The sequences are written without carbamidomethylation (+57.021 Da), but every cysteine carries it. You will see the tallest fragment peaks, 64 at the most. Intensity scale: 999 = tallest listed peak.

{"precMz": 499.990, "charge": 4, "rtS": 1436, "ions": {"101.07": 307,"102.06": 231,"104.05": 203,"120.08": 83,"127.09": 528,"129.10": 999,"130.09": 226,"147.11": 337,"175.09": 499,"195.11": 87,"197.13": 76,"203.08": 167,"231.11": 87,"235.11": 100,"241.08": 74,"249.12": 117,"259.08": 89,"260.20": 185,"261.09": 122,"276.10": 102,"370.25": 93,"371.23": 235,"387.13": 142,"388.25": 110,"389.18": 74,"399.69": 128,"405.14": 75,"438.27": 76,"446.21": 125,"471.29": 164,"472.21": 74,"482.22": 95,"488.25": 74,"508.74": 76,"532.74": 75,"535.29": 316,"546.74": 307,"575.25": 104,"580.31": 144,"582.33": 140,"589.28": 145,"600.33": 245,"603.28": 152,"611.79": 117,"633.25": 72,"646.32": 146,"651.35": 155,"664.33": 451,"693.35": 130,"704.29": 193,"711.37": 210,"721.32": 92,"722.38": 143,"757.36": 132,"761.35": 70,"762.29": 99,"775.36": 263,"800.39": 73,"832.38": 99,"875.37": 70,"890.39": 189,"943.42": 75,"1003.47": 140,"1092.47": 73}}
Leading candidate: AMKDEEKMELQEM[+15.9949]QLK (0.50); or AMKDEEKMEIQEM[+15.9949]QLK (0.50)
Leucine and isoleucine cannot be told apart here.
Ion assignments, taking the likeliest candidate:
147.11,y1
260.20,y2
388.25,y3
535.29,y4
664.33,y5
203.08,b2
446.21,b4
575.25,b5
704.29,b6
832.38,b7
482.22,b8^2
1092.47,b9
546.74,b9^2
603.28,b10^2
129.10,y1-H2O
130.09,y1-NH3
370.25,y3-H2O
371.23,y3-NH3
471.29,y4-CH4SO
600.33,y5-CH4SO
646.32,y5-H2O
775.36,y6-NH3
175.09,a2
387.13,QEM[+15.9949]-H2O internal
389.18,EKM internal
405.14,QEM[+15.9949] internal
101.07,imm Q
102.06,imm E
104.05,imm M

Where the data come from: Sample: Homo sapiens. Recorded for this sample: material: right atrium biopsy; clinical group: mitral valve regurgitation; fraction: 12. enzyme=trypsin. Which instrument and fragmentation? Q Exactive and HCD.